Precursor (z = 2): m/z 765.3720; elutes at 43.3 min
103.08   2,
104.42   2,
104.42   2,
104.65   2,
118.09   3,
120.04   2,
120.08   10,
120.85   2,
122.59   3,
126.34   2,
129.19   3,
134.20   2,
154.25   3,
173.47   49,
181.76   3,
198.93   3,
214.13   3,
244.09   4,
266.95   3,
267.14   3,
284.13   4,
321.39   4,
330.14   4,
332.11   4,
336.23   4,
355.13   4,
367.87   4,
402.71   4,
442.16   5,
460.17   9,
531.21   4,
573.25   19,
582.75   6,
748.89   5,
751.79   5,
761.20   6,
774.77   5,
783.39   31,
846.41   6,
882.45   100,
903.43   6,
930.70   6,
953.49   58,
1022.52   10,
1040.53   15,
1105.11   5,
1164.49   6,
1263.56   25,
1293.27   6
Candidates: {"KGEEEPLVASEDGAV": "fairly high, 90%"}
Modifications: none; Elemental formula: C64H104N16O27; Error: +2.5 ppm; Cleavages seen: 6 of 14; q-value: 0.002; Precursor neutral mass: 1528.729 Da; Residues the ladder does not order: K1-E5, P6-L7, E11-A14
Ions assigned: 118.09 is y1, 244.09 is int. DGA, 332.11 is int. SED, 573.25 is b5, 783.39 is b7, 882.45 is b8, 953.49 is b9, 1022.52 is b10-H2O, 1040.53 is b10

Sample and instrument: The biological source of the sample is Homo sapiens. Digestion enzyme: none used. The spectra were recorded on Orbitrap Fusion.